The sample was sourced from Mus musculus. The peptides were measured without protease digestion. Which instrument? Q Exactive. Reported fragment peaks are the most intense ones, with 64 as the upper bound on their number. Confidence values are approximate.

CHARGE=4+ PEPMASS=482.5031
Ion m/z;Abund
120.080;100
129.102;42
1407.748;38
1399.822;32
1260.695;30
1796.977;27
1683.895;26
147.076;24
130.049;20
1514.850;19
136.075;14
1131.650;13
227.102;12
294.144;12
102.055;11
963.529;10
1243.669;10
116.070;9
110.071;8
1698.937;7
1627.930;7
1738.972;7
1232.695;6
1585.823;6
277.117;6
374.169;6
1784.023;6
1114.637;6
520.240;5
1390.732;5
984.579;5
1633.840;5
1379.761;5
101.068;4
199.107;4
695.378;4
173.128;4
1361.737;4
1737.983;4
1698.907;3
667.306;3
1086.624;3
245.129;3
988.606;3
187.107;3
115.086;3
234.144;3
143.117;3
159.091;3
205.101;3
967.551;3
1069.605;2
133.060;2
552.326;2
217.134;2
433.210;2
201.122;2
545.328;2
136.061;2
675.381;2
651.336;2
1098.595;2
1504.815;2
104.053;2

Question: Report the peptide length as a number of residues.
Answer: It has 16 residues.

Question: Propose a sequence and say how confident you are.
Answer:
#1 KKLTGKDVNFEFPEFQ, 99%

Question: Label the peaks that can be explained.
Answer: 102.055 (immonium E), 120.080 (immonium F), 129.102 (b2 2+), 130.049 (y1-NH3), 147.076 (y1), 199.107 (internal-PE-CO), 217.134 (internal-FP-CO), 227.102 (internal-PE), 245.129 (internal-FP), 277.117 (y2-NH3), 294.144 (y2), 374.169 (internal-EFP), 520.240 (y4), 667.306 (y5), 695.378 (b12-H2O 2+), 967.551 (b9-NH3), 984.579 (b9), 1131.650 (b10), 1232.695 (a11), 1243.669 (b11-NH3), 1260.695 (b11), 1379.761 (a12), 1390.732 (b12-NH3), 1407.748 (b12), 1504.815 (b13), 1633.840 (b14)

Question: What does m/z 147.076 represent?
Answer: The peak at m/z 147.076 is assigned to y1, which represents the last residue (Q), charge 1+.

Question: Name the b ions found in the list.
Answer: b2, b9, b10, b11, b12, b13 and b14.

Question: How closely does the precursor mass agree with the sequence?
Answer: The m/z should be 482.5045 in theory, so the error is -2.8 ppm.